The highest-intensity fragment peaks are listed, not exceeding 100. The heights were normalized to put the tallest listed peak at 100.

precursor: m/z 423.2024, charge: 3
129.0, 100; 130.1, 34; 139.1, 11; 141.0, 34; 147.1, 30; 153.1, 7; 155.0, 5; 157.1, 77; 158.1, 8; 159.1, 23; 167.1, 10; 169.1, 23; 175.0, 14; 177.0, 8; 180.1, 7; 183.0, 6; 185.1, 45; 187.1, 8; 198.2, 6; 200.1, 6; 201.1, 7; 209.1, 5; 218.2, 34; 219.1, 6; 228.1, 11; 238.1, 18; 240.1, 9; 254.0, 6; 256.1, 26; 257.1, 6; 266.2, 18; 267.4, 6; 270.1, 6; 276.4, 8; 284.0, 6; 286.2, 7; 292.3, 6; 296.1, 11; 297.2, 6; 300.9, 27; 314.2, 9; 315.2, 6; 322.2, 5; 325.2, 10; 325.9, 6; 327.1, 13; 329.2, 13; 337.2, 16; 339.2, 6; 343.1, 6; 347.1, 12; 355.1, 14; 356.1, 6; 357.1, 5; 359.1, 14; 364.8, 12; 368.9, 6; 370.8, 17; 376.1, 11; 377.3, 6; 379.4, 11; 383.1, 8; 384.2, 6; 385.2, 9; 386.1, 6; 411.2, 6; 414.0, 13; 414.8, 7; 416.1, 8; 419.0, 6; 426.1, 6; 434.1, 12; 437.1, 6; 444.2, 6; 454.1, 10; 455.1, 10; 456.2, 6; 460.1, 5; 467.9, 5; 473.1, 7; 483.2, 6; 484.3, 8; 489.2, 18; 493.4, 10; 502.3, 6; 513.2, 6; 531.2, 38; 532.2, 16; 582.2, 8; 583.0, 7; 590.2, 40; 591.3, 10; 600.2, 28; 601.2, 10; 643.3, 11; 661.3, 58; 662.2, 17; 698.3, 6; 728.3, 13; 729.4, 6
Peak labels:
| m/z | ion |
|---|---|
| 147.1 | y1 +K |
| 218.2 | y2 +A |
| 347.1 | y3 +E |
| 434.1 | y4 +S |
| 531.2 | y5 +P |
| 698.3 | y6 +S(ph) |
| 185.1 | b2 +SP |
| 256.1 | b3 +A |
| 343.1 | b4 +S |
| 129.0 | y1-H2O |
| 200.1 | y2-H2O |
| 201.1 | y2-NH3 |
| 329.2 | y3-H2O |
| 600.2 | y6-H3PO4 |
| 728.3 | y7-H3PO4 |
| 364.8 | y7-H3PO4^2+ |
| 493.4 | y10-H3PO4^2+ |
| 167.1 | b2-H2O |
| 238.1 | b3-H2O |
| 325.2 | b4-H2O |
| 157.1 | a2 |
| 228.1 | a3 |
| 532.2 | y5 iso1 |
| 601.2 | y6-H3PO4 iso1 |
| 729.4 | y7-H3PO4 iso1 |
Peptide candidates:
1. SPASVKS(ph)PSEAK (confidence 0.95)
Modified residues: phosphorylation on S7 | Formula: C50H87N14O22P | Precursor error: -0.3 ppm | Source protein: Neurofilament heavy polypeptide (Nefh, P16884) | Location: 684-695 | Taxon: Rattus norvegicus

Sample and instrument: Species sampled: Rattus norvegicus. The sample: strain: Sprague Dawley; material: ventral tegmental area tissue; extract: RIPA lysate, SDS-PAGE in-gel trypsin digest. Mass spectrometer used: Orbitrap Fusion Lumos. Low-resolution MS/MS; allow 0.5 m/z on fragment masses.